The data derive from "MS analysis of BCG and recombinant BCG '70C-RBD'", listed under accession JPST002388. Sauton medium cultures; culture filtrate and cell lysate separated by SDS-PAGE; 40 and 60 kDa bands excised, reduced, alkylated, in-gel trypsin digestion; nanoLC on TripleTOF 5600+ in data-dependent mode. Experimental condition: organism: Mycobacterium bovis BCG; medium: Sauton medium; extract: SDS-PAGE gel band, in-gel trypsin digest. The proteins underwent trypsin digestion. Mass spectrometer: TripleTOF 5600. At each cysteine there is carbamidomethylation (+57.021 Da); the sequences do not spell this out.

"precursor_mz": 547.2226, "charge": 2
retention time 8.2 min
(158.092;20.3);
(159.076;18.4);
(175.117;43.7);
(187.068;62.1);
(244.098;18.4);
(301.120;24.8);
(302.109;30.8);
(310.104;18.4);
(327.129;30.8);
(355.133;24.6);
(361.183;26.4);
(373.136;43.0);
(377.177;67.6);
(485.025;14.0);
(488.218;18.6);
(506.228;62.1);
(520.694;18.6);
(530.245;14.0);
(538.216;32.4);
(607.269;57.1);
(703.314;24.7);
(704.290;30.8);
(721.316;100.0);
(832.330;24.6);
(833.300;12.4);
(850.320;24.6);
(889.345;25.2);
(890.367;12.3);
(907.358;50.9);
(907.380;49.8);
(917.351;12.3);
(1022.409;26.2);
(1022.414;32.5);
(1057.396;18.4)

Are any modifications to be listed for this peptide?
No modifications to list.

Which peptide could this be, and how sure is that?
ADGENTESDR (prob. 99%)

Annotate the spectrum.
y6 at 721.32, y3 at 377.18, b2 at 187.07, y4 at 506.23, y5 at 607.27, y8 at 907.38, y1 at 175.12, b4 at 373.14, prec-H2O++ at 538.22, y6-NH3 at 704.29, y9 at 1022.41, y8-H2O at 889.35, internal GEN at 301.12, y6-H2O at 703.31, b4-H2O at 355.13, y7-H2O at 832.33, y1-NH3 at 158.09, y4-H2O at 488.22, a2 at 159.08, b3 at 244.10, y7-NH3 at 833.30, y8-NH3 at 890.37